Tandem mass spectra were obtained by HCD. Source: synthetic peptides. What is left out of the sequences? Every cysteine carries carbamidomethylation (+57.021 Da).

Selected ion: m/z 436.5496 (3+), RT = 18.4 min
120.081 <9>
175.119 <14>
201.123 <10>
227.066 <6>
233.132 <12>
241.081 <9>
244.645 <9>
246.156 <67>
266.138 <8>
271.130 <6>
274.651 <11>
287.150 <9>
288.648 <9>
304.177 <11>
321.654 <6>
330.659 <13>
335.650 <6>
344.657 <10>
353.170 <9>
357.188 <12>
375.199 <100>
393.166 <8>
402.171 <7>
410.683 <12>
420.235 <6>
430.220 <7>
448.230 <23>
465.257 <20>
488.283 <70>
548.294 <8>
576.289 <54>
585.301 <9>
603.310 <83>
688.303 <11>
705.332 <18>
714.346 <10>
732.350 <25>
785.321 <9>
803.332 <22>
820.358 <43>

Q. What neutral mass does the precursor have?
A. Neutral mass: 1306.627 Da; formula: (m/z − 1.00728) × 3.

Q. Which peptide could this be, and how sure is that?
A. FRGSQEDLEAR
Certainty: 99%

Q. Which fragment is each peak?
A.
y1	175.119
y2	246.156
y3	375.199
y4	488.283
y4++	244.645
y5	603.310
y6	732.350
b2	304.177
b4	448.230
b5	576.289
b5++	288.648
b6	705.332
b6++	353.170
b7	820.358
b7++	410.683
y3-H2O	357.188
y5-H2O	585.301
y6-H2O	714.346
b2-NH3	287.150
b4-H2O	430.220
b6-NH3	688.303
b6-NH3++	344.657
b7-NH3	803.332
b7-NH3++	402.171
a4	420.235
a5	548.294
imm(F)	120.081

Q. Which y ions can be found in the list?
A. y1, y2, y3, y4, y5 and y6.

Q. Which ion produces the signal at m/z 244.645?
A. m/z 244.645, ion y4++, the last 4 residues (LEAR), charge 2+.